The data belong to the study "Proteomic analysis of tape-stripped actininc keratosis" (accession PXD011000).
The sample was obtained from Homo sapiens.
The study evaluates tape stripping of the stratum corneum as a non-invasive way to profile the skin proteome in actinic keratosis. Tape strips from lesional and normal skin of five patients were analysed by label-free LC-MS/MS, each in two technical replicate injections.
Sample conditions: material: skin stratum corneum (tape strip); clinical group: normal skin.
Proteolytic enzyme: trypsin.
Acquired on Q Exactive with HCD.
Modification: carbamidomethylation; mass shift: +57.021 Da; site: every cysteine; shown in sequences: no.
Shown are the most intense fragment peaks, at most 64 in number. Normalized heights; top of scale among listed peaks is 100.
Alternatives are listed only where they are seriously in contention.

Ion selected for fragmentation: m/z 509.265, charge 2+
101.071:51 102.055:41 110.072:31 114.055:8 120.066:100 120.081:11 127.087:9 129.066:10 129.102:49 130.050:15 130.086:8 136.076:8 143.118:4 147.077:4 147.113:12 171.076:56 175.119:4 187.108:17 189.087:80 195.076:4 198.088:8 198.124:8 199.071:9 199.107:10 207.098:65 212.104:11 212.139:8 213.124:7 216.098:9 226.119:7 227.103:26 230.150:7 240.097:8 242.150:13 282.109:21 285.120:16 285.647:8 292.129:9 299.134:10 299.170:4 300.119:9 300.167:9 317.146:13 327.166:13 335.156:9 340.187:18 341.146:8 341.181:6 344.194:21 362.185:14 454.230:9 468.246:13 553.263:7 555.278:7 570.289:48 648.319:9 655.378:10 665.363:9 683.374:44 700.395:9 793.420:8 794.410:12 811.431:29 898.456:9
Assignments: 120.066 -> y1+ +T; 207.098 -> y2+ +S; 335.156 -> y3+ +Q; 230.150 -> b2+ +KT; 344.194 -> b3+ +N; 570.289 -> b5+ +PE; 285.647 -> b5++; 683.374 -> b6+ +I; 811.431 -> b7+ +Q; 898.456 -> b8+ +S; 102.055 -> y1-H2O+; 189.087 -> y2-H2O+; 317.146 -> y3-H2O+; 212.139 -> b2-H2O+; 213.124 -> b2-NH3+; 327.166 -> b3-NH3+; 553.263 -> b5-NH3+; 665.363 -> b6-H2O+; 793.420 -> b7-H2O+; 794.410 -> b7-NH3+; 655.378 -> a6+; 198.088 -> int. TN-H2O; 199.107 -> int. PE-CO; 212.104 -> int. NP; 216.098 -> int. TN; 227.103 -> int. PE; 242.150 -> int. IQ; 340.187 -> int. PEI; 341.146 -> int. NPE; 454.230 -> int. NPEI; 468.246 -> int. PEIQ; 555.278 -> int. PEIQS; 101.071 -> Q immonium
Likeliest peptide: KTNPEIQST
ID confidence: 99%
Competing matches: none
Intensity explained: 65%
Bonds covered: 6 of 8
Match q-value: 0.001
Protein: Caspase-14 (CASP14, P31944)
Neutral mass: 1016.515 Da